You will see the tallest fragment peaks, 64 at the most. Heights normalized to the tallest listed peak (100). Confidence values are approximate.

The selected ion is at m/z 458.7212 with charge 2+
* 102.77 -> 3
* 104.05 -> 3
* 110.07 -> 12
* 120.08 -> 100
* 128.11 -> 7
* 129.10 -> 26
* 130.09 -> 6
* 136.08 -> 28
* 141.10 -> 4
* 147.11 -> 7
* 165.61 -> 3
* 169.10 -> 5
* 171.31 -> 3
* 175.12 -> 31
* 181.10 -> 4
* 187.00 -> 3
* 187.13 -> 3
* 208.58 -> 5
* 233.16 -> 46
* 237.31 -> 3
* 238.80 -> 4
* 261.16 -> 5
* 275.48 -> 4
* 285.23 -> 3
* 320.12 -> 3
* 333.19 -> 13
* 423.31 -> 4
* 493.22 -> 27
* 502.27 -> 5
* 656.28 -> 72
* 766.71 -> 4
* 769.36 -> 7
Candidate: FLYC[+57.0215]SAR
How sure: 99%
Competing matches: nothing close
PTMs: carbamidomethylation on C4; Precursor error: +0.6 ppm; Intensity explained: 73%; Backbone bonds with an ion: 5 of 6; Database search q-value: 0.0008; Neutral mass: 915.428 Da; Residues the ladder does not order: S5-A6
Fragment annotation: F immonium (120.08), Y immonium (136.08), y1+ (175.12), a2+ (233.16), b2+ (261.16), y3+ (333.19), y4+ (493.22), y5+ (656.28), y6+ (769.36)

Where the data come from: Sample organism: Homo sapiens. The sample: run type: fraction series; material: kidney cortex biopsy, pooled; fraction: gel slice 07. The proteins had been digested by trypsin. The instrument used was Q Exactive HF.